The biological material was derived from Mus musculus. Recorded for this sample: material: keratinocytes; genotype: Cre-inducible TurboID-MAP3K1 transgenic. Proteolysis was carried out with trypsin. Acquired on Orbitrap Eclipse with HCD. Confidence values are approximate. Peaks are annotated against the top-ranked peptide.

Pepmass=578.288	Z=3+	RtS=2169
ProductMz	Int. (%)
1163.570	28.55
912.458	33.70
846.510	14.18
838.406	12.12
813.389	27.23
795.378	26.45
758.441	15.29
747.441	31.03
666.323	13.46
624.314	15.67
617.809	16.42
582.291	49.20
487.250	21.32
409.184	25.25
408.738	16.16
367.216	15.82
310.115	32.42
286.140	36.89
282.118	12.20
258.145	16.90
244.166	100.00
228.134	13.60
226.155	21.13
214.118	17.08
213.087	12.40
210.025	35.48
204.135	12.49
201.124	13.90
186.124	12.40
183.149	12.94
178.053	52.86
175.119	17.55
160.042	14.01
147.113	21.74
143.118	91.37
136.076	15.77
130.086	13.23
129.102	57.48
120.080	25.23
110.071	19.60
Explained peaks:
147.113	y1 +K
204.135	y2 +G
487.250	y5 +GPE
624.314	y6 +H
838.406	y8 +DV
1163.570	y11 +PDI
582.291	y11++
617.809	y12++ +A
286.140	b2 +[Carbamidomethyl]-LD
129.102	y1-H2O
130.086	y1-NH3
186.124	y2-H2O
666.323	y13-NH3++
143.118	a1
258.145	a2
409.184	int DVHG
110.071	imm H
Candidate peptides:
1. [Carbamidomethyl]-LDVNAPDIDVHGPEGK [tentative, 45%]
2. LD[Carbamidomethyl]VNAPDIDVHGPEGK [doubtful, 25%]
Localization is not certain.